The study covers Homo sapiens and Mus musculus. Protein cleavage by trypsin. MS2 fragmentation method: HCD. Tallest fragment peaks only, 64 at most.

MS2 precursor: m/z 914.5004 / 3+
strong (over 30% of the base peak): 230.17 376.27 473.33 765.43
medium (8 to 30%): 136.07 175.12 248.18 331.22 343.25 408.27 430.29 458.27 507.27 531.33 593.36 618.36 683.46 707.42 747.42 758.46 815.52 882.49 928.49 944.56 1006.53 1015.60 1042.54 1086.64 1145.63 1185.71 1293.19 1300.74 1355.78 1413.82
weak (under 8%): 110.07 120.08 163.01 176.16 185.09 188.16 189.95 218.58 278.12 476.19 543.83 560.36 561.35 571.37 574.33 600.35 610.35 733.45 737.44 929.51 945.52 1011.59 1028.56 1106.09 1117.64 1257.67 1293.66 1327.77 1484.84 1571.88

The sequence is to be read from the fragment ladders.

Converting the precursor at m/z 914.5004 (3+) to neutral mass gives 2740.479 Da.

y series, read from the C-terminus, beginning at water plus a proton (19.018):
y1 175.12: +156.10 = R
y? 458.27: +283.15 = a gap that may be P + W (this step gives no order)
y? 815.52: +357.25 = K(+229.16)
y? 944.56: +129.04 = E
y? 1015.60: +71.04 = A
y? 1086.64: +71.04 = A
y? 1185.71: +99.07 = V
y? 1300.74: +115.03 = D
y? 1413.82: +113.08 = L/I
y? 1484.84: +71.02 = A
y? 1571.88: +87.04 = S
From the last y ion to the whole peptide (MH+): 1169.61 = residues not identified by this step

b ions, from the N-terminus, starting at a proton (1.007):
b1 331.22: +330.21 = T with the terminal +229.16
b2 430.29: +99.07 = V
b3 531.33: +101.04 = T
b4 618.36: +87.03 = S
b5 765.43: +147.07 = F
b6 928.49: +163.06 = Y
b7 1042.54: +114.05 = N

Between the cleavages of b 1042.54 and y 1571.88, by the precursor mass: 128.07 = Q

Result: (tmt)-TVTSFYNQSALDVAAEK(tmt)<gap 283.15>R, incomplete where a mass is shown. Each L may be isoleucine.

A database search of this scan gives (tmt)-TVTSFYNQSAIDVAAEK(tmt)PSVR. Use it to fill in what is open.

283.15 = PSV (calculated 283.153)
Total: 2740.480 Da calculated, 2740.479 Da from the precursor.

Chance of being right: 0.99
Peaks accounted for:
120.08: immonium F
136.07: immonium Y
175.12: y1
185.09: internal PS
230.17: cleaved tag
331.22: b1
408.27: y5++
430.29: b2
458.27: y4
531.33: b3
543.83: y8++
593.36: y9++
600.35: b4-H2O
618.36: b4
707.42: y11++
737.44: a5
747.42: b5-H2O
765.43: b5
815.52: y5
928.49: b6
944.56: y6
1015.60: y7
1042.54: b7
1086.64: y8
1106.09: y18++
1185.71: y9
1300.74: y10
1413.82: y11
1484.84: y12
1571.88: y13